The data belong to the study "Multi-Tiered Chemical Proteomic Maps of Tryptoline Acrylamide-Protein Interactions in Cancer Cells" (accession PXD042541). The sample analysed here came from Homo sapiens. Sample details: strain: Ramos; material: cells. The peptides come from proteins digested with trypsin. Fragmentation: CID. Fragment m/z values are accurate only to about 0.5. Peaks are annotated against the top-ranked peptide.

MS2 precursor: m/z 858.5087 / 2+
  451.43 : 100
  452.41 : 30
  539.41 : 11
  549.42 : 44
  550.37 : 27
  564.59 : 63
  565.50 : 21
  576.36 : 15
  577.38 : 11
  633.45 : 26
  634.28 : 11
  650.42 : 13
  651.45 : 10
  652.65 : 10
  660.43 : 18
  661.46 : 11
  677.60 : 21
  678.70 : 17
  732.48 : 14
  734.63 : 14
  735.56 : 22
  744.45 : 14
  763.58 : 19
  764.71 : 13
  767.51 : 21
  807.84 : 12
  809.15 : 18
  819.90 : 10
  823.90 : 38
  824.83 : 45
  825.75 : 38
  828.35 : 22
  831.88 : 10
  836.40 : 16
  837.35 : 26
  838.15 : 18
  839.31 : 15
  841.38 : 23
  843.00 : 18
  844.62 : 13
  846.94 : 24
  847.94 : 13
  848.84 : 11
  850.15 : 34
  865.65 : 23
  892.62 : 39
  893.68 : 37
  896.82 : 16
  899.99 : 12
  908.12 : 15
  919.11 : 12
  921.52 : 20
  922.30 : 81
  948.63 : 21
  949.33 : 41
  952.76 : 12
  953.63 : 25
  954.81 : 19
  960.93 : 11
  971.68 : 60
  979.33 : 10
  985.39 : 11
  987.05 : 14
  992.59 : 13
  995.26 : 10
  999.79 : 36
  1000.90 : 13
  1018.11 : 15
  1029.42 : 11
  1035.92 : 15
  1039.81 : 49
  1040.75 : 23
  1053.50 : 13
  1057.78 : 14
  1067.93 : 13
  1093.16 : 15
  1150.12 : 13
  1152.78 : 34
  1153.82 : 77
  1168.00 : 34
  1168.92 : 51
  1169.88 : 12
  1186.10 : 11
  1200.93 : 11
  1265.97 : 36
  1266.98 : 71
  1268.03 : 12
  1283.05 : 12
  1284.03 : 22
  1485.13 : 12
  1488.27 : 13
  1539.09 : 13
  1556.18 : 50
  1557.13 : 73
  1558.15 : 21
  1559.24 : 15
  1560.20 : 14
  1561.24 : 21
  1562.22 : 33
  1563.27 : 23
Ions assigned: 451.43 [y1 +K[TMTpro]], 564.59 [y2 +I], 677.60 [y3 +L], 824.83 [y4 +F], 953.63 [y5 +Q[Deamidated]], 1168.00 [y7 +TL], 1283.05 [y8 +D], 549.42 [b2 +[TMTpro]-ED], 650.42 [b3 +T], 763.58 [b4 +L], 892.62 [b5 +Q[Deamidated]], 1039.81 [b6 +F], 1152.78 [b7 +L], 1265.97 [b8 +I], 452.41 [y1+i], 565.50 [y2+i], 1040.75 [b6+i]
Proposed peptide: [TMTpro]-EDTLQ[Deamidated]FLIK[TMTpro]
Match probability: 95%
Lower-ranked matches: nothing close
Explained intensity: 25% | Cleavages seen: 8 of 8 | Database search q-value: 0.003 | Protein: Condensin complex subunit 1 (NCAPD2, Q15021) | Location: 79-87 | Protein's organism: Homo sapiens